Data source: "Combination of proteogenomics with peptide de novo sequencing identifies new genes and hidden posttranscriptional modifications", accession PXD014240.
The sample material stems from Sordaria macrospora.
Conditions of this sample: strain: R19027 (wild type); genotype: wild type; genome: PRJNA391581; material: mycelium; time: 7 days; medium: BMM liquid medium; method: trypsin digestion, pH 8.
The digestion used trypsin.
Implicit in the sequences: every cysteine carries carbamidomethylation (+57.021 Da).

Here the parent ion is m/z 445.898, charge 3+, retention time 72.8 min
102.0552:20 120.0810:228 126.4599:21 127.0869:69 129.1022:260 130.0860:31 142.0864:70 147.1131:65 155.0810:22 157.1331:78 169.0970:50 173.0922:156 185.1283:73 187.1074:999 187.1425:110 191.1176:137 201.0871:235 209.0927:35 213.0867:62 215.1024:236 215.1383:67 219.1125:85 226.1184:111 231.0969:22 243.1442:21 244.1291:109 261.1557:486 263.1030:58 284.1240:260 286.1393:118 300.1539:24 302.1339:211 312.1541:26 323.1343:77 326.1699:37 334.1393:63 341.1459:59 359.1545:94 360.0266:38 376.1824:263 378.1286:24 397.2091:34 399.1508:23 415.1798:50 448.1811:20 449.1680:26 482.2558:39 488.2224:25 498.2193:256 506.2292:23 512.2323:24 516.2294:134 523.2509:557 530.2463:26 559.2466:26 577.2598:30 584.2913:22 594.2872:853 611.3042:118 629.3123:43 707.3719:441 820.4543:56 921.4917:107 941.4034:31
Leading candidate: DVAETLLAFDNK
Certainty: very strong, 99%
Runners-up: -
Molecular formula: C59H94N14O21
Calculated monoisotopic mass: 1334.6718 Da
Share of listed intensity explained: 87%
Cleavages seen: 10 of 11
Protein: Phenol 2-monooxygenase (SMACR_06784, A0A8S8ZNQ0)
Residues: 361-372
Taxon: Sordaria macrospora
Precursor neutral mass: 1334.672 Da
Residues whose order the peaks leave open: D1-V2
Matched peaks: a2 (187.11); y5 (594.29); y4 (523.25); y2 (261.16); y6 (707.37); y3 (376.18); int. AET-H2O (284.12); y1-H2O (129.10); b5-H2O (498.22); b2 (215.10); int. AE (201.09); F immonium (120.08); int. AET (302.13); int. AE-CO (173.09); int. AF-CO (191.12); b5 (516.23); b3 (286.14); b6-H2O (611.30); int. TL-CO (187.14); y2-NH3 (244.13); y3-NH3 (359.15); int. AF (219.11); int. LA-CO (157.13); int. LA (185.13); int. TL (215.14); y1 (147.11); int. AFD (334.14); int. ET-H2O (213.09); int. FD (263.10); y7 (820.45); b4 (415.18); b6 (629.31); y1-NH3 (130.09); y5-NH3 (577.26); int. VAE (300.15); y4-NH3 (506.23); int. ET (231.10); y2-H2O (243.14); int. AFDN (448.18); E immonium (102.06)